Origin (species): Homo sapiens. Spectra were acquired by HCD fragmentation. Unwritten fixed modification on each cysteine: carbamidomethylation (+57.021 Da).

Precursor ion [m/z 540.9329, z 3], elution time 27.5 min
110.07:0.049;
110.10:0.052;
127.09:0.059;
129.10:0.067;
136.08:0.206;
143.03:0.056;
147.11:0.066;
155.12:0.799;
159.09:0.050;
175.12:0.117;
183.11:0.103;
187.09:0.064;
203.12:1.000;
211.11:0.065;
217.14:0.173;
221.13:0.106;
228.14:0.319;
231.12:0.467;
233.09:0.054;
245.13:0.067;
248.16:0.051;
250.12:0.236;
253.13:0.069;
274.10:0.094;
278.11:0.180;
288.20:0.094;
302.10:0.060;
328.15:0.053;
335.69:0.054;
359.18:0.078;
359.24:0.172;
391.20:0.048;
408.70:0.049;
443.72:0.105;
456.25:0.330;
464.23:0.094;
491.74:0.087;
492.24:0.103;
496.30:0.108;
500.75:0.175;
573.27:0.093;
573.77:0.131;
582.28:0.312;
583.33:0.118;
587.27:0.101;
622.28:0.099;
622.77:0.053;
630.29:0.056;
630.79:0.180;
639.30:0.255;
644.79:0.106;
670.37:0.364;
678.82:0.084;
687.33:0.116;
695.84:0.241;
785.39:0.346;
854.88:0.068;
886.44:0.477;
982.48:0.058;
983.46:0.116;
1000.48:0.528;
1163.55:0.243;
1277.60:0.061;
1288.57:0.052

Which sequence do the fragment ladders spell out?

The precursor's neutral mass is 1619.777 Da, given m/z 540.9329 and charge 3+.

The y-ion series, read from the C-terminus, with a start of 19.018 (water plus a proton):
y1 175.12: +156.10 = R
y2 288.20: +113.08 = L/I
y3 359.24: +71.04 = A
y4 496.30: +137.06 = H
y5 583.33: +87.03 = S
y6 670.37: +87.04 = S
y7 785.39: +115.02 = perhaps D
y8 886.44: +101.05 = T
y9 1000.48: +114.04 = N
y10 1163.55: +163.07 = Y
y11 1277.60: +114.05 = N
The last y ion falls 343.18 short of MH+, which corresponds to a stretch that the mass alone does not identify

The steps fix <gap 343.18>NYNT<gap 115.02>SSHALR, where a mass stands for residues that they leave open. I and L are not distinguished.

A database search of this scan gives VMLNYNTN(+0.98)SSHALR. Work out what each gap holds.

VML weighs 343.193, for the gap of 343.18.
N(+0.98) weighs 115.027, for the gap of 115.02.
Calculated mass 1619.773 Da; observed 1619.777 Da.

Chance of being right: 0.99
Annotated peaks: y1 +R 175.12, y2 +L 288.20, y3 +A 359.24, y4 +H 496.30, y5 +S 583.33, y6 +S 670.37, y6^2+ 335.69, y7 +N(+0.98) 785.39, y8 +T 886.44, y8^2+ 443.72, y9 +N 1000.48, y9^2+ 500.75, y10 +Y 1163.55, y10^2+ 582.28, y11 +N 1277.60, y11^2+ 639.30, y12^2+ +L 695.84, y12^3+ 464.23, b2 +VM 231.12, y9-H2O 982.48, y9-NH3 983.46, y9-H2O^2+ 491.74, y9-NH3^2+ 492.24, y10-H2O^2+ 573.27, y10-NH3^2+ 573.77, y11-H2O^2+ 630.29, y11-NH3^2+ 630.79, y12-NH3^2+ 687.33, b11-H2O^2+ 622.77, a2 203.12, internal-ML-CO 217.14, internal-LN 228.14, internal-ML 245.13, internal-NY-CO 250.12, internal-NY 278.11, internal-MLN 359.18, internal-LNY 391.20, imm. H 110.07, imm. Y 136.08